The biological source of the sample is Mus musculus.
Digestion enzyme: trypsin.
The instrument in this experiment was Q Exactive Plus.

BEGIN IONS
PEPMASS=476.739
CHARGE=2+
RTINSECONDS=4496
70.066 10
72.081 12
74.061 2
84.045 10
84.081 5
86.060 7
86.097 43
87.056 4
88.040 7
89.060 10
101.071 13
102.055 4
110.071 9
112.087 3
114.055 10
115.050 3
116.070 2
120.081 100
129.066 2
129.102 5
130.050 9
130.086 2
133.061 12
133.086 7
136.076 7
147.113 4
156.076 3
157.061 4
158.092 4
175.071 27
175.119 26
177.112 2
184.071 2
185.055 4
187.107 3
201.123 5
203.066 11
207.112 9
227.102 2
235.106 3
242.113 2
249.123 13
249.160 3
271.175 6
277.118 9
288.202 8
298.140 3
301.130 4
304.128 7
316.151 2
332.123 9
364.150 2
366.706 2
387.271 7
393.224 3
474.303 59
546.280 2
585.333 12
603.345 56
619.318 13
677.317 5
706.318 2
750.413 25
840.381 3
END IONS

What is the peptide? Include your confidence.
DSFESVIR
Estimated confidence: 0.99

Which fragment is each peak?
V immonium = 72.081, E-H2O immonium = 84.045, L/I immonium = 86.097, a1 = 88.040, E immonium = 102.055, R-NH3 immonium = 112.087, F immonium = 120.081, y1-NH3 = 158.092, a2 = 175.071, y1 = 175.119, b2-H2O = 185.055, int(SV) = 187.107, b2 = 203.066, int(SF-CO) = 207.112, int(SF) = 235.106, int(FE-CO) = 249.123, y2-NH3 = 271.175, int(FE) = 277.118, y2 = 288.202, int(ESV-H2O) = 298.140, int(ESV) = 316.151, b3-H2O = 332.123, int(SFE) = 364.150, y6-H2O 2+ = 366.706, y3 = 387.271, y4 = 474.303, y5-H2O = 585.333, y5 = 603.345, y6 = 750.413